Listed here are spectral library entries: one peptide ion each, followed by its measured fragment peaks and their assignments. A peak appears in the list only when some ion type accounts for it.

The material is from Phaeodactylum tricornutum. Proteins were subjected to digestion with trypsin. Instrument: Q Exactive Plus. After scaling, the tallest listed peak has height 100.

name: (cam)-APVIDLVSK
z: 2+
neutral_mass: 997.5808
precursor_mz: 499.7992
mz_array: [70.066, 72.081, 84.081, 86.097, 101.071, 129.065, 129.102, 130.086, 147.112, 169.133, 185.164, 197.128, 198.123, 213.158, 215.138, 234.145, 328.187, 333.213, 342.202, 425.237, 435.767, 441.269, 446.298, 538.321, 561.322, 656.393, 674.405, 755.460, 773.473, 870.521]
intensity_array: [100, 76, 16, 96, 37, 5, 21, 7, 17, 22, 4, 37, 3, 3, 39, 12, 4, 4, 5, 5, 7, 4, 4, 3, 6, 6, 11, 4, 8, 5]
label: ["Imm-P", "Imm-V", "Imm-K-NH3", "Imm-L/I", "a1", "b1", "y1-H2O", "y1-NH3", "y1", "int. PV-CO", "int. VI-CO", "int. PV", "a2", "int. VI", "y4-NH3 2+", "y2", "int. VID", "y3", "int. IDL", "int. PVID", "y8 2+", "int. VIDL", "y4", "int. PVIDL", "y5", "y6-H2O", "y6", "y7-H2O", "y7", "y8"]
P(correct): 90%

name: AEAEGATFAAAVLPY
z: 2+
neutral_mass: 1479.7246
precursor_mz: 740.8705
mz_array: [102.055, 120.080, 136.075, 143.117, 171.112, 173.091, 182.080, 183.148, 201.086, 211.143, 242.148, 258.106, 272.123, 279.133, 329.144, 391.193, 392.216, 440.176, 529.223, 759.326, 777.336, 830.360, 848.373, 901.395, 919.412, 972.440, 990.447]
intensity_array: [2, 6, 4, 2, 1, 4, 2, 2, 7, 3, 1, 2, 3, 100, 1, 1, 5, 1, 1, 3, 2, 2, 3, 3, 4, 3, 2]
label: ["Imm-E", "Imm-F", "Imm-Y", "int. AV-CO", "int. AV", "a2", "y1", "int. LP-CO", "b2", "int. LP", "int. AAV", "int. AEG", "b3", "y2", "int. AEGA", "int. ATFA", "y3", "b5-H2O", "b6", "b8-H2O", "b8", "b9-H2O", "b9", "b10-H2O", "b10", "b11-H2O", "b11"]
P(correct): 99%